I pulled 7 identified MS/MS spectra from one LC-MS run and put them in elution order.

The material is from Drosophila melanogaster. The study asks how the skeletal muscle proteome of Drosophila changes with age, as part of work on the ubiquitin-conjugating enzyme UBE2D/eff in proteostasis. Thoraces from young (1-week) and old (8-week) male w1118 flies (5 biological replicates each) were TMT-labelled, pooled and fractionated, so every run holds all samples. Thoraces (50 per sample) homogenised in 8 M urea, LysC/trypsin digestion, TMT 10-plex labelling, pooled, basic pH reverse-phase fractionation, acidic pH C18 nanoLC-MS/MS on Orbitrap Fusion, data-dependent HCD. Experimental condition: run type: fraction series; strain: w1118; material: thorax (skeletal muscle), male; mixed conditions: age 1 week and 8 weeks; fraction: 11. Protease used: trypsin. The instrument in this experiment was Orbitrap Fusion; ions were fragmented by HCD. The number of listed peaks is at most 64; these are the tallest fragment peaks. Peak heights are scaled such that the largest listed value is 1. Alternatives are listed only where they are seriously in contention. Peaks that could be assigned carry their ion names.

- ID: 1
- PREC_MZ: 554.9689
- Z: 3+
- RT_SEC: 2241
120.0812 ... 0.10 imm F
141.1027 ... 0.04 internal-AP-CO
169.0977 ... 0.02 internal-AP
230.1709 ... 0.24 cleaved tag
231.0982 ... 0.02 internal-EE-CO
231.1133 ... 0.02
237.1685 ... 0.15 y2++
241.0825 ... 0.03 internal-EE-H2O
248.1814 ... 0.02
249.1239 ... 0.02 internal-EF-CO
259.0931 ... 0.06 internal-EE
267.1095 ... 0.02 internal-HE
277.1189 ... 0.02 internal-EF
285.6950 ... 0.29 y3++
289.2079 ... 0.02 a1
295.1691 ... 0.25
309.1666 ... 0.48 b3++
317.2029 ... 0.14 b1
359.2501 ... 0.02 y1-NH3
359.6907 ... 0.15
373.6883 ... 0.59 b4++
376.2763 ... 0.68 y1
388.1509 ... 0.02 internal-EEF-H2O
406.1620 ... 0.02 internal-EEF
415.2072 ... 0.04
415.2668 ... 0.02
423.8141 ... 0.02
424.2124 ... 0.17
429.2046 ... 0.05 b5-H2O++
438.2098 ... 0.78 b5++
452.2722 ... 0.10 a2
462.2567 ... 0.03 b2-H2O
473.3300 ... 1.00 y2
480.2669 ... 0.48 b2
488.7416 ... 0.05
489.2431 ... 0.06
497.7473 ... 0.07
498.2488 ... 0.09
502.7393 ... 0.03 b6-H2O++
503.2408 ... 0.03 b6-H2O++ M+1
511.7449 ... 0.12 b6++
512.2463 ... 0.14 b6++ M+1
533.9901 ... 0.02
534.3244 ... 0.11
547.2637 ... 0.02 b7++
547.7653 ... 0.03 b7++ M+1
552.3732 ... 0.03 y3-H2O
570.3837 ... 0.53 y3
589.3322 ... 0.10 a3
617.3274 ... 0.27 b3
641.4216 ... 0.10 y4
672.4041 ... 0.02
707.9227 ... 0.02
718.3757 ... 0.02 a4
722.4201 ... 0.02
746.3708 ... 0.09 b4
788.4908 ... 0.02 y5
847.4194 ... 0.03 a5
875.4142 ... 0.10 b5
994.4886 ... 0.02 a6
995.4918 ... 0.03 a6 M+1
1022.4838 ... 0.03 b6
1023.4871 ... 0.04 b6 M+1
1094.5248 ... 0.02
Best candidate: [+229.1629]-SYHEEFAPPK[+229.1629] (confidence 99%)

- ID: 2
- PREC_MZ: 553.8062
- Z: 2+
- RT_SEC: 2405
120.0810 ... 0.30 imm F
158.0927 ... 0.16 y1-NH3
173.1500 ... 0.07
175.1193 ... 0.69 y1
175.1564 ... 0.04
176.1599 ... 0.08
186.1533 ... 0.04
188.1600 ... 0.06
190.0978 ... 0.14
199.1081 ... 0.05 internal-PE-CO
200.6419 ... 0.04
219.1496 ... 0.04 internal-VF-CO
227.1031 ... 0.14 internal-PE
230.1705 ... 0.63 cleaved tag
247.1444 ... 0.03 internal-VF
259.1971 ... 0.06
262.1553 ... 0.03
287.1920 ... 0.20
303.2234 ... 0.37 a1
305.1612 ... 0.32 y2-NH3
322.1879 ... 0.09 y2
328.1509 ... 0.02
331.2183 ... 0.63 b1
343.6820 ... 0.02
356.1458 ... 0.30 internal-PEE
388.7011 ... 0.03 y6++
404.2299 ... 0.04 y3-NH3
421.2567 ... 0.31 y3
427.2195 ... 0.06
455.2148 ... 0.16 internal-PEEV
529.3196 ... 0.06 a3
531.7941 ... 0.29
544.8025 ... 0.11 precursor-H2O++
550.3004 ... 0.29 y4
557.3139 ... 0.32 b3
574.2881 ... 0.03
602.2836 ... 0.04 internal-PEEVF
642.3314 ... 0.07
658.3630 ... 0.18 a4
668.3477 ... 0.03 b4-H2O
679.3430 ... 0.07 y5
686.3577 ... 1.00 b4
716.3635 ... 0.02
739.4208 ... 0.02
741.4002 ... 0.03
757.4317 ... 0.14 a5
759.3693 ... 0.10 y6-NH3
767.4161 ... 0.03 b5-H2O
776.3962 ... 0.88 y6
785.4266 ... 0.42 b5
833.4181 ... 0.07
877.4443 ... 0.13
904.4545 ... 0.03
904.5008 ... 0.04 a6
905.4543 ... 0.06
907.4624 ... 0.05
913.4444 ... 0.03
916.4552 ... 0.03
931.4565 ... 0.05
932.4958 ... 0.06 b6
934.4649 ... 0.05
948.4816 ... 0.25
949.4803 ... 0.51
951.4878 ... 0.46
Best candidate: [+229.1629]-TPEEVFR (confidence 99%)

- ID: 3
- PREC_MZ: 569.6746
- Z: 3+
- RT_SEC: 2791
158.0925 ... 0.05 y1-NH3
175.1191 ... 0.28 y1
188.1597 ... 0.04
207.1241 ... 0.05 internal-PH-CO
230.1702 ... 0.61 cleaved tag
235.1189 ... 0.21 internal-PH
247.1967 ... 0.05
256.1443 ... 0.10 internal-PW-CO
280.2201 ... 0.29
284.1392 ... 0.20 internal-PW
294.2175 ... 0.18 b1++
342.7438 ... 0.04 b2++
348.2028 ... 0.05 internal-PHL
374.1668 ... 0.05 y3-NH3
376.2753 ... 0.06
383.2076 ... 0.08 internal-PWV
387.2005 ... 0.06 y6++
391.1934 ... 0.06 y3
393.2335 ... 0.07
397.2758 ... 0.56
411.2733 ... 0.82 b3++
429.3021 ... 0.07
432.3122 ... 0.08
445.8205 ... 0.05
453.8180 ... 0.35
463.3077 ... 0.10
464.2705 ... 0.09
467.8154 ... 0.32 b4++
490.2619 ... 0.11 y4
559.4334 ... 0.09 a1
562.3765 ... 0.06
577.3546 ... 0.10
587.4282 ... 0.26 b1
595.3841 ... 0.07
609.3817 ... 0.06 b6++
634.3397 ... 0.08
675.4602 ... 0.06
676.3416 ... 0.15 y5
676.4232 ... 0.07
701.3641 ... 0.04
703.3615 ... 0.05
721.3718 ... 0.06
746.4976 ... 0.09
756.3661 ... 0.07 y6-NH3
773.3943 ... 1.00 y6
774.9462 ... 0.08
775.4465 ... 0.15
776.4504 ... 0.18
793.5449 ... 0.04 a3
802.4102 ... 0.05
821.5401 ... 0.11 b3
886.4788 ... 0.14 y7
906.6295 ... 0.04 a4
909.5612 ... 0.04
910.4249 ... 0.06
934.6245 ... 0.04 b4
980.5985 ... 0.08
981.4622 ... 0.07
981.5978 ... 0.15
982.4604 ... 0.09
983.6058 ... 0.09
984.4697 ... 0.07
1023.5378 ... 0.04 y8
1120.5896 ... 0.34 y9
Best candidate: [+229.1629]-K[+229.1629]PHLPWVSER (confidence 99%)

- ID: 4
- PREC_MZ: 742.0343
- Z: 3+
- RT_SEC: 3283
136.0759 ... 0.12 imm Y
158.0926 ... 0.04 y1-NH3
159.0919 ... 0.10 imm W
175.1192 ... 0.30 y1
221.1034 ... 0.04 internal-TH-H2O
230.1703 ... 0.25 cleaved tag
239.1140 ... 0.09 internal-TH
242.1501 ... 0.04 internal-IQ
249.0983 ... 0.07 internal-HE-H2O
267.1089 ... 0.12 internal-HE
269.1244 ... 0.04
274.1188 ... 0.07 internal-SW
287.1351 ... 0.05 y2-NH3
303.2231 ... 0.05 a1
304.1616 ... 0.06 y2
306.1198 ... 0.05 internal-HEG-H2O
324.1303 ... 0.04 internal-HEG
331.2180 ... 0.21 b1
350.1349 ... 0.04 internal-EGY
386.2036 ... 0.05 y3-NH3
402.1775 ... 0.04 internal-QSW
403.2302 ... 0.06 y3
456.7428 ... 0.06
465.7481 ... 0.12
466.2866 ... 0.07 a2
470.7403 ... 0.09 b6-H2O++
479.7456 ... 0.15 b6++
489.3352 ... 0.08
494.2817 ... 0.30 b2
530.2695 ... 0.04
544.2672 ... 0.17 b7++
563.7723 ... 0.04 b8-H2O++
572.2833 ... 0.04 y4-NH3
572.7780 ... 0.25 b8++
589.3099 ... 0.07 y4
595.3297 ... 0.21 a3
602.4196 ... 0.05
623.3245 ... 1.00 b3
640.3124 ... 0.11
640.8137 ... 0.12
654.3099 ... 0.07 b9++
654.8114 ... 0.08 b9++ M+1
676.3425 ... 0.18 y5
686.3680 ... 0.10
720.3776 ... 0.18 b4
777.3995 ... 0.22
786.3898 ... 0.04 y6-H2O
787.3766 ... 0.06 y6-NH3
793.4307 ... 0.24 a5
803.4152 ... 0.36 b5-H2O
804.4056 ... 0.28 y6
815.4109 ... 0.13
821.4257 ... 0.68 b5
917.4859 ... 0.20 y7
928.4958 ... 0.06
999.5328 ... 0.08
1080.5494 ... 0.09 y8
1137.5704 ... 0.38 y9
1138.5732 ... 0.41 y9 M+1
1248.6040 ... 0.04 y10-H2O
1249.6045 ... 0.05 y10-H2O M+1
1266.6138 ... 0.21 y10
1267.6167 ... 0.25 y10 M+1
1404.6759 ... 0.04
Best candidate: [+229.1629]-TYEPTHEGYIQSWVER (confidence 99%)

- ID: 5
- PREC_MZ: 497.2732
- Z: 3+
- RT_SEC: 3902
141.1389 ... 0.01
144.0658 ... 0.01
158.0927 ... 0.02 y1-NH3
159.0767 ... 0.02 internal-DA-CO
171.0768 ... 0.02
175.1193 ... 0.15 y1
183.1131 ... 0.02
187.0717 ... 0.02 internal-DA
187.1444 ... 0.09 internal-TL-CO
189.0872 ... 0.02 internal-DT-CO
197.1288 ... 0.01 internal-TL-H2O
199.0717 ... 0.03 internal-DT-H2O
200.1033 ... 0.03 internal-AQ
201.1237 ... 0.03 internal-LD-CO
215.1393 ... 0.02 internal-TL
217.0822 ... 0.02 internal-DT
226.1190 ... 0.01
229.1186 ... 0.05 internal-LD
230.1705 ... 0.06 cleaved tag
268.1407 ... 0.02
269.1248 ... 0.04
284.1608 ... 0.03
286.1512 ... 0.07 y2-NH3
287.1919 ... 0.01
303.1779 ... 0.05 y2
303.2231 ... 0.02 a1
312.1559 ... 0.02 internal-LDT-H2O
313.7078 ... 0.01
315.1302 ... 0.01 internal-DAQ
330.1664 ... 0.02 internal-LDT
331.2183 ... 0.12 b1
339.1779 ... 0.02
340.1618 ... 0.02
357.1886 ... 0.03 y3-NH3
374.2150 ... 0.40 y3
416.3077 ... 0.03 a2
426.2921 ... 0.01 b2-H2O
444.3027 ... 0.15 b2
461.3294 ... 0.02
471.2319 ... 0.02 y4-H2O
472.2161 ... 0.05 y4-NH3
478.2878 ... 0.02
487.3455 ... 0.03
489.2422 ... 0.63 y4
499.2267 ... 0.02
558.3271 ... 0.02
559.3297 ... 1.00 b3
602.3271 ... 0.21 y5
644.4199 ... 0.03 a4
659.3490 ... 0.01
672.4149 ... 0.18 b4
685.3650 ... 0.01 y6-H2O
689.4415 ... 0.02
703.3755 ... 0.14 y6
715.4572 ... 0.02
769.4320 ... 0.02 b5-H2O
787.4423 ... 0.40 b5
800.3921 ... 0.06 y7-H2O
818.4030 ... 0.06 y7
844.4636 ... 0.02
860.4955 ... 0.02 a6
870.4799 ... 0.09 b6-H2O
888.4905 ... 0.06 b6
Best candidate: [+229.1629]-TLDLDTLDAQR (confidence 99%)

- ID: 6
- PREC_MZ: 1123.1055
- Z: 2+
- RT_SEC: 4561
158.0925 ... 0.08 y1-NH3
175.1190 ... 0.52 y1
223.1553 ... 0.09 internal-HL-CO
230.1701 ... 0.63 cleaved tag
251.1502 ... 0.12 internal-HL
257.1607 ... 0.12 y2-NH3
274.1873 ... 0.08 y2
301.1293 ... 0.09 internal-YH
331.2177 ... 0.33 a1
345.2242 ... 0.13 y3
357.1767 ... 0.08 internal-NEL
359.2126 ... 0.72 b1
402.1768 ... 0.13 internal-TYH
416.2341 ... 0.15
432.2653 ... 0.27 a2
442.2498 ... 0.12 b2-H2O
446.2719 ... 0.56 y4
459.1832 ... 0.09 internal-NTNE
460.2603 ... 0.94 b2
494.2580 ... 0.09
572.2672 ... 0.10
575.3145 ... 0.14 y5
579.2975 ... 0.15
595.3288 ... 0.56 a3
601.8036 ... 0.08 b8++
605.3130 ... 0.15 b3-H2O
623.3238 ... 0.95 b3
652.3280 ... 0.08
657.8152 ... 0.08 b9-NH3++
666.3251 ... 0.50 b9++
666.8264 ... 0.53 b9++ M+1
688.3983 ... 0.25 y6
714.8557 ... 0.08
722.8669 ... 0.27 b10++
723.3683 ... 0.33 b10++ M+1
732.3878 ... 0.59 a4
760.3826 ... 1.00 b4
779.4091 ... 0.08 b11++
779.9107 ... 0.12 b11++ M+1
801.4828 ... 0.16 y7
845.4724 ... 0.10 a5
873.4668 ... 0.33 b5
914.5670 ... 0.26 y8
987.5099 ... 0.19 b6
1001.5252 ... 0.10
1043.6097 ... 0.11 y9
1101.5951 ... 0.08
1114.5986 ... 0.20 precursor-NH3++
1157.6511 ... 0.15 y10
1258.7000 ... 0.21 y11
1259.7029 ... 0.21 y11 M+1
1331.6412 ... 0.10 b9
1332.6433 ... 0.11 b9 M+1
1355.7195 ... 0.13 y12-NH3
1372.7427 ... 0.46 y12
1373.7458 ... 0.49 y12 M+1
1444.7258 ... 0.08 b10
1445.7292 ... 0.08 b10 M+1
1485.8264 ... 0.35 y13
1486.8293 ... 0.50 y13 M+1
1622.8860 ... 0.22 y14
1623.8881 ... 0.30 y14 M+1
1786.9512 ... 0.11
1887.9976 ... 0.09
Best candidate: [+229.1629]-ETYHLNTNELILETAVR (confidence 99%)

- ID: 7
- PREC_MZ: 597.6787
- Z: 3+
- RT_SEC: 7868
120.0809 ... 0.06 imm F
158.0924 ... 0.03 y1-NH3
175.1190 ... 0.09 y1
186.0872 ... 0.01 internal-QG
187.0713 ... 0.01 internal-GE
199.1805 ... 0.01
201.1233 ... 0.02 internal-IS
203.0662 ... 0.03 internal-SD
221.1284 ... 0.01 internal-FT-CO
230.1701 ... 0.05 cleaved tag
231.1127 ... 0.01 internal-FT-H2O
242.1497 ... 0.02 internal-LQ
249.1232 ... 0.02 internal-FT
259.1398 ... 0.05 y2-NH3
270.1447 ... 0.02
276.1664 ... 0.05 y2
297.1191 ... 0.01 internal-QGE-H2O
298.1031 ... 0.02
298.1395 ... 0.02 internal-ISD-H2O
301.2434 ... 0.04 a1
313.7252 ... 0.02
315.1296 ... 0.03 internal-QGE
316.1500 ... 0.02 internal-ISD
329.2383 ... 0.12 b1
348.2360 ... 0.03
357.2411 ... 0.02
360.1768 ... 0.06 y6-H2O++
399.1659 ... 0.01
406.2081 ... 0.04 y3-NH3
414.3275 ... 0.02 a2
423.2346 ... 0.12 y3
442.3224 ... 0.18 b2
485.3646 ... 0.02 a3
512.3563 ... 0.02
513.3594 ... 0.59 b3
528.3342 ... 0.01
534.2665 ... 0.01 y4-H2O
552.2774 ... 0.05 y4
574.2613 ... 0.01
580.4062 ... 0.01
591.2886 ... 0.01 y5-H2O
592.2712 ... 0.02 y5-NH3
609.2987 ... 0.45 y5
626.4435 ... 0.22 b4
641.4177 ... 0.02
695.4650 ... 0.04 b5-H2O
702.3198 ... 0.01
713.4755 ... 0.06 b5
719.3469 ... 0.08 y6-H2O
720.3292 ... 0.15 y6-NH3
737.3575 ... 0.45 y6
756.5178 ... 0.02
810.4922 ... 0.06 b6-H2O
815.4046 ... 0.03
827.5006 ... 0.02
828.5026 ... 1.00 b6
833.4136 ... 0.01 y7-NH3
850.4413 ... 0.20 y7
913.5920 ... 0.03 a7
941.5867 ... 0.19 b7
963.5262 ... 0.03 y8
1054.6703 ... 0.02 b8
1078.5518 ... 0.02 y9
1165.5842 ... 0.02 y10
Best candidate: [+229.1629]-VIAISDLLQGEFTR (confidence 99%)